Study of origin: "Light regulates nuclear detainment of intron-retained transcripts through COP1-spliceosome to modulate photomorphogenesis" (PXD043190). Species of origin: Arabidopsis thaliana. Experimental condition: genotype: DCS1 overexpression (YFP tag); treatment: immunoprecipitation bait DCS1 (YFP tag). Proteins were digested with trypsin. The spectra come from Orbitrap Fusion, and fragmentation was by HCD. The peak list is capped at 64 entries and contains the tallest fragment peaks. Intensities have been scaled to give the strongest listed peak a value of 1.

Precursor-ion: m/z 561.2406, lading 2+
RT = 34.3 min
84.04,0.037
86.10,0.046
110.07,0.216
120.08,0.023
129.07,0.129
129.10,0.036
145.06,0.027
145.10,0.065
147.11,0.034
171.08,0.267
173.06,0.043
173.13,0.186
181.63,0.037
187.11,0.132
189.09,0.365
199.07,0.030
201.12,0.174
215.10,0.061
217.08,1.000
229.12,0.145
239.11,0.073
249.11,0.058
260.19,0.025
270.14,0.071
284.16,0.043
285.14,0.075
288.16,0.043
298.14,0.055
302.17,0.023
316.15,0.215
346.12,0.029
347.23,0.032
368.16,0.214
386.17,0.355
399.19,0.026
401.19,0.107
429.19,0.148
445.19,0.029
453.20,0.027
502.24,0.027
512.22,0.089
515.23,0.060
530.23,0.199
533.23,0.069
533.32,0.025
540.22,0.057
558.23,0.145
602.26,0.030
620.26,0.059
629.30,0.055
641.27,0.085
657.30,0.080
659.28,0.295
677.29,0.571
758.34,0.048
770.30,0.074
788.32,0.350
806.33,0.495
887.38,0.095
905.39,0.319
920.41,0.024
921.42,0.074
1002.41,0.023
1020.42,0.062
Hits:
- TDVEGSFHTE | 99%
Modified residues: none | Calculated mass: 1120.4673 Da | Mass error: -0.6 ppm | Organism: Arabidopsis thaliana | Specificity: one end was not made by the enzyme
Ions assigned: 249.11: y2 | 386.17: y3 | 533.23: y4 | 620.26: y5 | 677.29: y6 | 806.33: y7 | 905.39: y8 | 453.20: y8(2+) | 1020.42: y9 | 217.08: b2 | 316.15: b3 | 445.19: b4 | 368.16: y3-H2O | 515.23: y4-H2O | 602.26: y5-H2O | 659.28: y6-H2O | 788.32: y7-H2O | 887.38: y8-H2O | 1002.41: y9-H2O | 199.07: b2-H2O | 298.14: b3-H2O | 189.09: a2 | 288.16: a3 | 145.06: int(GS) | 187.11: int(DV-CO) | 201.12: int(VE-CO) | 215.10: int(DV) | 229.12: int(VE) | 239.11: int(HT) | 285.14: int(FH) | 429.19: int(GSFH) | 84.04: imm. E-H2O | 110.07: imm. H | 120.08: imm. F